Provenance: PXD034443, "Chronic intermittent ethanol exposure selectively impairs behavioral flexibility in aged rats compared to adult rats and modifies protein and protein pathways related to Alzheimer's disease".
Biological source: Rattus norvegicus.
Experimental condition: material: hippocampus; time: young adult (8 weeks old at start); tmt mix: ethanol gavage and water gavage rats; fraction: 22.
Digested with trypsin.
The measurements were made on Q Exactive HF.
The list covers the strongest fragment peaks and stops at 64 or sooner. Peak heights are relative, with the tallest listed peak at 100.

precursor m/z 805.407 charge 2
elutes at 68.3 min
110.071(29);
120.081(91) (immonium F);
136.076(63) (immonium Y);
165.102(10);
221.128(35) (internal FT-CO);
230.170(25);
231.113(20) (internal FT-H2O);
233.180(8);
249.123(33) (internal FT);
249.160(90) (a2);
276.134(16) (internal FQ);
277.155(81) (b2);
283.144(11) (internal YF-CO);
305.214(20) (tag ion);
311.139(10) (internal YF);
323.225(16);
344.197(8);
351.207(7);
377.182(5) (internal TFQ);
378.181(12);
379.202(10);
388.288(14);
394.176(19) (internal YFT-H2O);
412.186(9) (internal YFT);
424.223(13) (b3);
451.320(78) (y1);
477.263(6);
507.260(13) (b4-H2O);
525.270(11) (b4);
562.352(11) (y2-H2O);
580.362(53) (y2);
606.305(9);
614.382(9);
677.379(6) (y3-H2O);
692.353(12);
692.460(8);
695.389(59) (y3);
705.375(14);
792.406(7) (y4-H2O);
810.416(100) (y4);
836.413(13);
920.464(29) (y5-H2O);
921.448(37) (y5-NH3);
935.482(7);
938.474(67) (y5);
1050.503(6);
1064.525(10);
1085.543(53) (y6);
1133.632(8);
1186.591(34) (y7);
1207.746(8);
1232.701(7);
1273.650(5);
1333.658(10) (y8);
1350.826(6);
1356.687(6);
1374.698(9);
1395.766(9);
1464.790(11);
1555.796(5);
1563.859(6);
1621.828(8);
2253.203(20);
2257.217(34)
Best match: LYFTFQDDEK[+304.2071]
Certainty: confident
PTMs: a TMTpro tag on K10
Molecular formula: C69[13C]7H109N13[15N]2O23
Bond coverage: 8 of 9
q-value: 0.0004
From protein: 3-phosphoinositide-dependent protein kinase 1 (Pdpk1, O55173)
Protein's organism: Rattus norvegicus
Precursor neutral mass: 1608.799 Da